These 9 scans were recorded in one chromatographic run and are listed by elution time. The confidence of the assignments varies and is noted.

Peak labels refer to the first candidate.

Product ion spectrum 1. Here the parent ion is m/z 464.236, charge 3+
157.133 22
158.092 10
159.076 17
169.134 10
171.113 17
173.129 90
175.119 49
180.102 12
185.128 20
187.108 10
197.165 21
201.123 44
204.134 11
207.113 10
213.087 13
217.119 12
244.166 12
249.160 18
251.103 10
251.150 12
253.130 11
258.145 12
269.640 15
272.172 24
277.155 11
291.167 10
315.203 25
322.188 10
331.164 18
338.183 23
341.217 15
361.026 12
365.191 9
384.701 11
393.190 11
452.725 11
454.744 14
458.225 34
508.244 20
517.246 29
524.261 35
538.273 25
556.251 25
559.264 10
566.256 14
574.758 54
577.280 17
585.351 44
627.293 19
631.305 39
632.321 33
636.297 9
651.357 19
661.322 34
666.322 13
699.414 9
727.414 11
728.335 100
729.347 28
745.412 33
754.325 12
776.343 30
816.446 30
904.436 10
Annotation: 158.092 = y_1-NH3 | 175.119 = y_1 | 331.164 = y_4^2+ | 338.183 = y_2 | 365.191 = b_6^2+ | 452.725 = y_6^2+ | 458.225 = p-NH3^3+ | 508.244 = y_7-H2O^2+ | 517.246 = y_7^2+ | 524.261 = y_3 | 574.758 = y_8^2+ | 631.305 = y_9^2+ | 661.322 = y_4 | 776.343 = y_5 | 904.436 = y_6
Interpretation: KIDEKDHWYR via the M+1 peak - almost certain
Chemical formula: C63H92N18O18
Calculated monoisotopic mass: 1388.6837 Da
Measured neutral mass: 1389.686 Da (M+1 peak)

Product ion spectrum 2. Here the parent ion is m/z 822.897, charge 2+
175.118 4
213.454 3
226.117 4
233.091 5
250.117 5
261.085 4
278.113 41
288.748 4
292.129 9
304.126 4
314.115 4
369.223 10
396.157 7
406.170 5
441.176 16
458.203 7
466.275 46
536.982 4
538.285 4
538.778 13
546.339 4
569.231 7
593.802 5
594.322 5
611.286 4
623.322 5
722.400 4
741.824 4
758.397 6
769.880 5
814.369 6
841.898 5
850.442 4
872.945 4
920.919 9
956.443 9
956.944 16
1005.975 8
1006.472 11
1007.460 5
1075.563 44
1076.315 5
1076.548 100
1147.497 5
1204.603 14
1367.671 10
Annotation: 175.118 = y_1 | 226.117 = int(QP) | 250.117 = a_2 | 261.085 = b_2-NH3 | 278.113 = b_2 | 292.129 = int(YQ) | 369.223 = y_3 | 406.170 = int(NYQ) | 441.176 = b_3 | 466.275 = y_4 | 538.778 = y_9^2+ | 569.231 = b_4 | 722.400 = y_6 | 814.369 = p-NH3^2+ | 850.442 = y_7 | 1076.548 = y_9 | 1204.603 = y_10 | 1367.671 = y_11
Interpretation: YNYQPQ[+0.9840]QQQPPPR - more likely than not / YNYQPQQ[+0.9840]QQPPPR - less likely / YNYQ[+0.9840]PQQQQPPPR - less likely
Measured neutral mass: 1643.779 Da

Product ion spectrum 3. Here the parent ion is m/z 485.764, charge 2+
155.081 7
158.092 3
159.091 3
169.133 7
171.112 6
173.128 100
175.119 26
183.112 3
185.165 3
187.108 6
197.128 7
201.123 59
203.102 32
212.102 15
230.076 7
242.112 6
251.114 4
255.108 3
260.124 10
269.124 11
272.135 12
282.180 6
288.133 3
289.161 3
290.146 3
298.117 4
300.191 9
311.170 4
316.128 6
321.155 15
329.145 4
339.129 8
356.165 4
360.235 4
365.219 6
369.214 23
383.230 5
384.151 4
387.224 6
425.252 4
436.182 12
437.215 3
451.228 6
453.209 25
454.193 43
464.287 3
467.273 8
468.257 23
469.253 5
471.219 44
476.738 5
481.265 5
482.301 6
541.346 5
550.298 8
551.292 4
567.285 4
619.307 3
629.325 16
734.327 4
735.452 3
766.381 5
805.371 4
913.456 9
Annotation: 155.081 = int(GP) | 173.128 = a_2 | 183.112 = b_2-H2O | 187.108 = int(VS) | 201.123 = b_2 | 203.102 = y_2 | 212.102 = int(PN) | 242.112 = y_3-H2O | 260.124 = y_3 | 269.124 = int(PNG) | 282.180 = b_3-H2O | 300.191 = b_3 | 369.214 = b_4-H2O | 387.224 = b_4 | 453.209 = y_5-H2O | 454.193 = y_5-NH3 | 471.219 = y_5 | 482.301 = b_5-H2O
Interpretation: TVVSIPNGPS - almost certain
Chemical formula: C42H71N11O15
Calculated monoisotopic mass: 969.5131 Da
Measured neutral mass: 969.513 Da

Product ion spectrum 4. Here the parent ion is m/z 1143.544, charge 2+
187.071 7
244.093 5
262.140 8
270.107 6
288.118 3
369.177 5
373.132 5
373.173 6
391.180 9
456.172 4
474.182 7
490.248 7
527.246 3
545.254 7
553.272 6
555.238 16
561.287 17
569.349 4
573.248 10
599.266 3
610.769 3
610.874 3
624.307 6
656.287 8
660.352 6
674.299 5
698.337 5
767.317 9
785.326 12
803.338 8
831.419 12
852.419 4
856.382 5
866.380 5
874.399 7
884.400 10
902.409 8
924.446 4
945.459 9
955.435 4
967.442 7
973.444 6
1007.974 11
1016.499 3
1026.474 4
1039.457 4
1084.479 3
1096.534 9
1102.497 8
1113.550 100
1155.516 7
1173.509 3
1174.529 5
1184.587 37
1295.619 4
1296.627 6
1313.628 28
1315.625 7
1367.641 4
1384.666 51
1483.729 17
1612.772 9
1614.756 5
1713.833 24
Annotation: 187.071 = b_1 | 244.093 = b_2 | 262.140 = y_2 | 270.107 = int(GET-H2O) | 288.118 = int(GET) | 369.177 = int(AEAP) | 373.132 = b_3 | 373.173 = y_3-H2O | 391.180 = y_3 | 456.172 = b_4-H2O | 474.182 = b_4 | 490.248 = y_4 | 545.254 = a_5 | 553.272 = int(PANGNV) | 555.238 = b_5-H2O | 561.287 = y_5 | 573.248 = b_5 | 656.287 = b_6-H2O | 660.352 = y_6 | 674.299 = b_6 | 785.326 = b_7-H2O | 803.338 = b_7 | 831.419 = y_8 | 884.400 = b_8-H2O | 902.409 = b_8 | 945.459 = y_9 | 955.435 = b_9-H2O | 973.444 = b_9 | 1016.499 = y_10 | 1084.479 = b_10-H2O | 1096.534 = y_11-NH3 | 1102.497 = b_10 | 1113.550 = y_11 | 1155.516 = b_11-H2O | 1173.509 = b_11 | 1184.587 = y_12 | 1295.619 = y_13-H2O | 1296.627 = y_13-H2O iso1 | 1313.628 = y_13 | 1367.641 = y_14-NH3 | 1384.666 = y_14 | 1483.729 = y_15 | 1612.772 = y_16 | 1713.833 = y_17
Interpretation: [+57.0215]-EGETVTEVAEAPANGNVAVEDK - more likely than not
Measured neutral mass: 2285.073 Da

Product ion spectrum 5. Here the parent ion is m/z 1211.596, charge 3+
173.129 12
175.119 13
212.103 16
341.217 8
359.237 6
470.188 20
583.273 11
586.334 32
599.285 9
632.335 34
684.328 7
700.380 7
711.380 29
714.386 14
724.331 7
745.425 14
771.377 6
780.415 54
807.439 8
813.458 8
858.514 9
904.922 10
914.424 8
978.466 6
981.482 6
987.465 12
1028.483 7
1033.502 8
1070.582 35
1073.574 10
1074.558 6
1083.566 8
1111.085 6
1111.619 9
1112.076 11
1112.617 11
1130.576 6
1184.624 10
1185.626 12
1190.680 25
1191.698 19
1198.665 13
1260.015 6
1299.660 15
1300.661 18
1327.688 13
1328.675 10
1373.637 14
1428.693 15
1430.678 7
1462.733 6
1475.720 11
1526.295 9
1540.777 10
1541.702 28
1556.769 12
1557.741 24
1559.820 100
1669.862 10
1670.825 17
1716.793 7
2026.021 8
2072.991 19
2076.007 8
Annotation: 212.103 = b_2 | 470.188 = b_4 | 583.273 = b_5 | 684.328 = b_6 | 780.415 = y_15^2+ | 904.922 = b_17-H2O^2+ | 978.466 = b_18-H2O^2+ | 987.465 = b_18^2+ | 1028.483 = b_19-NH3^2+ | 1373.637 = b_12 | 1541.702 = b_14 | 1559.820 = y_15 | 2072.991 = b_19
Interpretation: NPEEITGPYKEDPAPTSFVPGASYHLLIEAFGGK via the M+1 peak - about even
Measured neutral mass: 3631.766 Da (M+1 peak)

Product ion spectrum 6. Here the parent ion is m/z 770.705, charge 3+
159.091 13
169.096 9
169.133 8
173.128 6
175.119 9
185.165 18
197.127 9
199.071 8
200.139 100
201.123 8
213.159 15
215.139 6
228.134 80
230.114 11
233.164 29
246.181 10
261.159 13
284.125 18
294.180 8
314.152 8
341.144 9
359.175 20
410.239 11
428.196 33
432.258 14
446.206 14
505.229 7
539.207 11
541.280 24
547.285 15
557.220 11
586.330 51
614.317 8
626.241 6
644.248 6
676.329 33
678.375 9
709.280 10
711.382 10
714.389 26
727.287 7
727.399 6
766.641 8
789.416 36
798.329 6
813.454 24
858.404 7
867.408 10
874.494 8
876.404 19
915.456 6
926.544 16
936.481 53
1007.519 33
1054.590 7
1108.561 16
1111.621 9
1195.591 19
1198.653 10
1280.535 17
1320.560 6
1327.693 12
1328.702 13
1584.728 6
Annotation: 159.091 = Imm-W | 169.096 = int(PA) | 173.128 = int(SL-CO) | 200.139 = a_2 | 201.123 = int(SL) | 228.134 = b_2 | 233.164 = int(FI-CO) | 246.181 = y_2 | 261.159 = int(FI) | 284.125 = int(PAD) | 341.144 = int(PADG) | 359.175 = b_3 | 428.196 = b_4-H2O | 432.258 = y_3 | 446.206 = b_4 | 505.229 = int(FIED) | 541.280 = b_5-H2O | 547.285 = y_4 | 557.220 = int(PADGSE) | 676.329 = y_5 | 789.416 = y_6 | 867.408 = y_16-H2O^2+ | 876.404 = y_16^2+ | 936.481 = y_7 | 1007.519 = y_8 | 1108.561 = y_9 | 1195.591 = y_10
Interpretation: [+57.0215]-GLMSLPADGSESTAFIEDWVK - more likely than not
Measured neutral mass: 2309.093 Da

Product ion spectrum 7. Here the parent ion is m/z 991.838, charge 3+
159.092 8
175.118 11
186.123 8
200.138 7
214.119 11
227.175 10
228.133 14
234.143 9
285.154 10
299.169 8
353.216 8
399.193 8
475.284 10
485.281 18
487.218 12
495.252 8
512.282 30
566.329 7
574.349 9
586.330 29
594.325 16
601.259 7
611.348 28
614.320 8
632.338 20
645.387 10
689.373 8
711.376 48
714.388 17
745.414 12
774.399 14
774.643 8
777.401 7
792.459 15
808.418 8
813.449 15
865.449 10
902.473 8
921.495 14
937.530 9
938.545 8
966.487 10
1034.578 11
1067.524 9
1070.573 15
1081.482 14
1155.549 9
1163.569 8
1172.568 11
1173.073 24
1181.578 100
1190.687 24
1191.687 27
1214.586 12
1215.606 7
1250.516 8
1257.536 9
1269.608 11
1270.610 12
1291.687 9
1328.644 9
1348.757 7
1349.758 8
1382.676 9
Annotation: 186.123 = a_2 | 214.119 = b_2 | 285.154 = b_3 | 299.169 = int(ANL) | 399.193 = b_4 | 475.284 = y_4 | 487.218 = int(PPYE) | 495.252 = b_5-NH3 | 512.282 = b_5 | 574.349 = y_5 | 594.325 = b_6-NH3 | 601.259 = int(PPYEN) | 611.348 = b_6 | 645.387 = y_6 | 792.459 = y_7 | 921.495 = y_8 | 1034.578 = y_9 | 1172.568 = y_22-H2O^2+ | 1173.073 = y_22-NH3^2+ | 1181.578 = y_22^2+
Interpretation: NVANLVPPYENGPSETNAALEFAVNTLK via the M+1 peak - highly likely
Chemical formula: C132H206N34O44
Calculated monoisotopic mass: 2971.4927 Da
Measured neutral mass: 2972.492 Da (M+1 peak)

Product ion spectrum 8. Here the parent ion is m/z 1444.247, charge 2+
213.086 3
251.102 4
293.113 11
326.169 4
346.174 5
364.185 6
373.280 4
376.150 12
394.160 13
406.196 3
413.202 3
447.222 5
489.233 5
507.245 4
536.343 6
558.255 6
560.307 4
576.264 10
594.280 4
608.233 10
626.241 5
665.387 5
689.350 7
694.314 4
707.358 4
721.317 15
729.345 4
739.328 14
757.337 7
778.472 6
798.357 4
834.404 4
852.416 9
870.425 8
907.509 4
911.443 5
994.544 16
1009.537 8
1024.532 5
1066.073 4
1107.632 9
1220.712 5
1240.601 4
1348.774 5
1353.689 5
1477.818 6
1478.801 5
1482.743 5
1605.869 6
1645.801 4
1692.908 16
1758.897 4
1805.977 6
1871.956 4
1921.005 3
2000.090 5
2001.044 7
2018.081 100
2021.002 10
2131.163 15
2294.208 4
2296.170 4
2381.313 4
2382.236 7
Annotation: 213.086 = int(PD) | 251.102 = int(SY) | 293.113 = b_2 | 326.169 = int(LPD) | 346.174 = int(LSY-H2O) | 364.185 = int(LSY) | 373.280 = y_3 | 376.150 = b_3-H2O | 394.160 = b_3 | 406.196 = int(EYL) | 413.202 = int(PDLS) | 489.233 = b_4-H2O | 507.245 = b_4 | 536.343 = y_4 | 576.264 = b_5-H2O | 594.280 = b_5 | 665.387 = y_5 | 729.345 = a_6 | 739.328 = b_6-H2O | 757.337 = b_6 | 852.416 = b_7-H2O | 870.425 = b_7 | 907.509 = y_7 | 994.544 = y_8 | 1009.537 = y_17^2+ | 1066.073 = y_18^2+ | 1107.632 = y_9 | 1220.712 = y_10 | 1348.774 = y_11 | 1353.689 = y_23-H2O^2+ | 1477.818 = y_12 | 1605.869 = y_13 | 1692.908 = y_14 | 1805.977 = y_15 | 1921.005 = y_16 | 2001.044 = y_17-NH3 | 2018.081 = y_17 | 2131.163 = y_18 | 2294.208 = y_19
Interpretation: YETLSYLPDLSQEQLLSE[+14.0157]VEYLLK - less likely / YETLSYLPDLSQEQLLSEVE[+14.0157]YLLK - less likely
Measured neutral mass: 2886.479 Da

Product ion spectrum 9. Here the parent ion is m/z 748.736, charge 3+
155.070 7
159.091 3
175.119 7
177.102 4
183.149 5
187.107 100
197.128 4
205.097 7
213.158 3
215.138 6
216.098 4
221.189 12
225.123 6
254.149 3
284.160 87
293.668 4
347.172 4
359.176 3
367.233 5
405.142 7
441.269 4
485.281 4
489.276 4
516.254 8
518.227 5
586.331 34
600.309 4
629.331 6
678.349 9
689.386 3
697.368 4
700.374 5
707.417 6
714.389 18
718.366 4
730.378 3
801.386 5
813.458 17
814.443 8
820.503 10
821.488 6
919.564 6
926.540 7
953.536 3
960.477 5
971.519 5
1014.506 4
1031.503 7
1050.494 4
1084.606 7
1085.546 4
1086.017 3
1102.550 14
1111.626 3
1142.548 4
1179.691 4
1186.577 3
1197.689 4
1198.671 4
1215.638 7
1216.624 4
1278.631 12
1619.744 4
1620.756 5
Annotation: 177.102 = a_2 | 187.107 = y_2 | 205.097 = b_2 | 405.142 = int(TGMD) | 441.269 = int(DLVI) | 960.477 = b_9 | 1102.550 = b_11 | 1215.638 = b_12
Interpretation: GFLGQSQLEAALTGMDLVIIPA - highly likely
Chemical formula: C101H166N24O31S
Calculated monoisotopic mass: 2243.1872 Da
From protein: malate dehydrogenase (LOC107797501, A0A1S4AGW0)
Location: 100-121
Measured neutral mass: 2243.186 Da

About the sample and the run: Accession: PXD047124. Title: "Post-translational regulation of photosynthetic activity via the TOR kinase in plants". Species sampled: Nicotiana benthamiana. Agroinfiltrated leaves; biotin-labelled proteins enriched on streptavidin beads, or GFP-fusions immunoprecipitated with anti-GFP nanobody beads; on-bead or S-trap trypsin digestion; C18 nanoLC, Q Exactive Plus positive mode, top-10 DDA. Protein digestion was performed with trypsin. Fragmentation was done with HCD.